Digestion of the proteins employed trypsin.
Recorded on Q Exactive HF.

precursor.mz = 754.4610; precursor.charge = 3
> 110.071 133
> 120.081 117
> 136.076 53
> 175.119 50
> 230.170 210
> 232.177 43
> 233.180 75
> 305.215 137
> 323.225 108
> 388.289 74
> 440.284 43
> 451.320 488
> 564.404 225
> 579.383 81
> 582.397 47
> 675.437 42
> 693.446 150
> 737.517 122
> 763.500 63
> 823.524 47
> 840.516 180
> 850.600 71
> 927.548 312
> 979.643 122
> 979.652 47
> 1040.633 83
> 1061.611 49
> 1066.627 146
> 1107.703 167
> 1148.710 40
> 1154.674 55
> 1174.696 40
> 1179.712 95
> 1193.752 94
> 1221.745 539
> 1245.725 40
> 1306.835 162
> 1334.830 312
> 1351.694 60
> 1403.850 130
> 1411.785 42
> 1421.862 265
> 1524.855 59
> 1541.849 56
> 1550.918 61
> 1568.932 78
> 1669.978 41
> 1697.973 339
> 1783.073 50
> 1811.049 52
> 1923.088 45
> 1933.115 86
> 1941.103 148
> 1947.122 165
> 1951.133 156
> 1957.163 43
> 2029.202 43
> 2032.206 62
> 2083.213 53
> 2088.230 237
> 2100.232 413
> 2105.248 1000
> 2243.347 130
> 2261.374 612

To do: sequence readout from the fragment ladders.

Converting the precursor at m/z 754.4610 (3+) to neutral mass gives 2260.361 Da.

y series, read from the C-terminus, beginning at water plus a proton (19.018):
y1 451.320: +432.302 = K(+304.21)
y2 564.404: +113.084 = L/I
y3 693.446: +129.042 = E
y4 840.516: +147.070 = F
y5 927.548: +87.032 = S
y6 1040.633: +113.085 = L/I
y7 1154.674: +114.041 = N
y9 1411.785: +257.111 = a gap, perhaps A + W, or E + Q
y10 1524.855: +113.070 = L/I
From: last y ion; to: whole peptide (MH+); difference: 736.51 = K(+304.21) with the terminal +304.21

Starting from a proton (1.007), the b series reads from the N-terminus:
b1 737.517: +736.510 = K(+304.21) with the terminal +304.21
b2 850.600: +113.083 = L/I
b3 979.643: +129.043 = E
b4 1107.703: +128.060 = Q
b5 1221.745: +114.042 = N
b6 1334.830: +113.085 = L/I
b7 1421.862: +87.032 = S
b8 1568.932: +147.070 = F
b9 1697.973: +129.041 = E
b10 1811.049: +113.076 = L/I
From the end of the b ladder to the whole peptide (MH+, less water): 432.31 = K(+304.21)

Matched to [TMTpro]-K[TMTpro]LEQNLSFEIK[TMTpro], 2260.361 Da calc. The mass differences alone cannot distinguish L from I.

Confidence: 99%
What each peak is: F immonium = 120.081; cleaved tag = 305.215; y1 = 451.320; y2 = 564.404; y3-H2O = 675.437; y3 = 693.446; b1 = 737.517; y4 = 840.516; b2 = 850.600; y5 = 927.548; b3 = 979.643; y6 = 1040.633; b4 = 1107.703; y7 = 1154.674; a5 = 1193.752; b5 = 1221.745; a6 = 1306.835; b6 = 1334.830; b7-H2O = 1403.850; y9 = 1411.785; b7 = 1421.862; y10 = 1524.855; b8-H2O = 1550.918; b8 = 1568.932; a9 = 1669.978; b9 = 1697.973; b10 = 1811.049; prec = 2261.374